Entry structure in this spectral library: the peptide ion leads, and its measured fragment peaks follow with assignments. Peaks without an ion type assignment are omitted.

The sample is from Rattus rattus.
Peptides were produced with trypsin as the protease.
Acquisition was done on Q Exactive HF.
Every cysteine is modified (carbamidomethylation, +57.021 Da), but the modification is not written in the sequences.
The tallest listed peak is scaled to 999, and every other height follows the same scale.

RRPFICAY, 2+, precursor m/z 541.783
{86.097, 999} = immonium L/I
{112.087, 98} = immonium R-17
{120.081, 68} = immonium F
{133.043, 989} = immonium C(cam)
{136.076, 679} = immonium Y
{182.081, 843} = y1
{253.119, 254} = y2
{270.656, 108} = b4-17^2
{279.167, 184} = b4^2
{296.183, 198} = b2-17
{327.199, 72} = b5-17^2
{335.713, 83} = b5^2
{358.212, 76} = PFI internal
{407.213, 85} = b6-17^2
{413.148, 99} = y3
{415.727, 491} = b6^2
{533.270, 121} = precursor-17^2
{653.388, 600} = b5-17
{813.419, 137} = b6-17
{884.453, 74} = b7-17
ID confidence: 0.99

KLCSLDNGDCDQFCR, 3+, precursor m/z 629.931
{133.043, 494} = immonium C(cam)
{175.119, 957} = y1
{276.065, 244} = DC internal
{318.122, 500} = y2-17
{335.146, 815} = y2
{343.142, 257} = LCS-18 internal
{361.152, 307} = LCS internal
{402.217, 381} = b3
{482.220, 650} = y3
{593.253, 743} = y4-17
{602.329, 381} = b5
{610.272, 999} = y4
{717.361, 223} = b6
{725.306, 552} = y5
{885.338, 517} = y6
ID confidence: 0.99